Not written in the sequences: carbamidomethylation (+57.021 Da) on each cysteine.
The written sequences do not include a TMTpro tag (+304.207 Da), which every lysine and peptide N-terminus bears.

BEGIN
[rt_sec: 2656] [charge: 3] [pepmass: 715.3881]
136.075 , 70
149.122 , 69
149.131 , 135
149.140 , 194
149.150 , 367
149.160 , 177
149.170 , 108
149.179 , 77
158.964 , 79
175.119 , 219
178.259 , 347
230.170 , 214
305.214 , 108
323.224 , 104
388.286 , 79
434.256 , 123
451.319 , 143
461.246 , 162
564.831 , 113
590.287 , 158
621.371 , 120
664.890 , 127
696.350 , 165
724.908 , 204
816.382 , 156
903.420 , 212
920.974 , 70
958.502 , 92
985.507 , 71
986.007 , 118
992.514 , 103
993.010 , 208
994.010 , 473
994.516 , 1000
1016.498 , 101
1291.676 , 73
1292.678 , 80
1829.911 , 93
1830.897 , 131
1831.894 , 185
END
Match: EFDKLSPEESQAR
Estimated probability: 99%
Competing matches: none
PTMs: only the fixed ones
Cleavages seen: 8 of 12
Protein match: Reticulocalbin-3 (Rcn3, Q8BH97)
Neutral mass: 2143.142 Da
Labelled peaks: 175.119 y_1, 305.214 cleaved tag, 434.256 b_1, 461.246 y_4, 564.831 b_4²⁺, 590.287 y_5, 621.371 b_5²⁺, 664.890 b_6²⁺, 696.350 b_3, 724.908 y_10²⁺, 816.382 y_7, 903.420 y_8, 1016.498 y_9

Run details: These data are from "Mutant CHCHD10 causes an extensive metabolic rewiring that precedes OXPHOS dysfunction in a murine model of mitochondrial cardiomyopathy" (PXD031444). Organism of origin: Mus musculus. The sample: material: heart. Peptides were produced with trypsin as the protease. Run on Orbitrap Fusion Lumos, fragmented with HCD.